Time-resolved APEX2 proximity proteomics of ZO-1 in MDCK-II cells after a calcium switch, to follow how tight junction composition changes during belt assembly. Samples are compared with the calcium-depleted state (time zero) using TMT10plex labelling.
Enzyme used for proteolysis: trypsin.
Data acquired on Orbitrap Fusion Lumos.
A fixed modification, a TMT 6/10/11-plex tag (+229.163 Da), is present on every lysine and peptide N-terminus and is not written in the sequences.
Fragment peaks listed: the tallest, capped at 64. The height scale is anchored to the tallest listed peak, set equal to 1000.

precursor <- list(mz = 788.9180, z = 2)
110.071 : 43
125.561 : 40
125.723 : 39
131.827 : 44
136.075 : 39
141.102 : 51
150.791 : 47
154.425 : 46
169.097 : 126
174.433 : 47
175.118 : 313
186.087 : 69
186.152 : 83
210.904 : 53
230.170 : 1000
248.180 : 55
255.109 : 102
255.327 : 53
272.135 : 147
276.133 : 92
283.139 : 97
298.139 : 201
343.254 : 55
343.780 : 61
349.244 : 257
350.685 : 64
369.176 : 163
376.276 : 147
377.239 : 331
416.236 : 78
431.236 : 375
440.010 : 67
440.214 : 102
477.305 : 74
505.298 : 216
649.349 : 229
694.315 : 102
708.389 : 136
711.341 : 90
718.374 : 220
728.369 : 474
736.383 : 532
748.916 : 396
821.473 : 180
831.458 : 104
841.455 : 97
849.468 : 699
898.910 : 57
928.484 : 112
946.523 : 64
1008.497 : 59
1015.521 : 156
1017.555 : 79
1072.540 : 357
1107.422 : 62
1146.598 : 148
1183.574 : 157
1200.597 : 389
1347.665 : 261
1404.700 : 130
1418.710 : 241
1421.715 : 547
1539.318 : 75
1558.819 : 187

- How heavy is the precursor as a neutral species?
  M = (m/z − 1.00728) × 2 = 1575.821 Da.

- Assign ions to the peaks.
  y1+ (175.118) | y4+ (431.236) | y7+ (728.369) | y8+ (841.455) | y9+ (928.484) | y10+ (1015.521) | y11+ (1072.540) | y12+ (1200.597) | b1+ (377.239) | b2+ (505.298) | b4+ (649.349) | b5+ (736.383) | b6+ (849.468) | b7+ (946.523) | b8+ (1017.555) | b9+ (1146.598) | y2-NH3+ (272.135) | y7-NH3+ (711.341) | y12-NH3+ (1183.574) | b5-H2O+ (718.374) | b6-H2O+ (831.458) | a1+ (349.244) | a2+ (477.305) | a5+ (708.389) | a6+ (821.473) | int. PA-CO (141.102) | int. PA (169.097) | int. QG (186.087) | int. PAE (298.139) | int. PAEA (369.176) | int. PAEAA (440.214) | intact tag (230.170)

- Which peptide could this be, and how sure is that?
  FQGSSLPAEAANR
P(correct): 99%
Competing matches: none

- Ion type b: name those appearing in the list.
  b1, b2, b4, b5, b6, b7, b8 and b9.

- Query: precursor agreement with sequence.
  Error +0.4 ppm vs. calculated m/z 788.9177.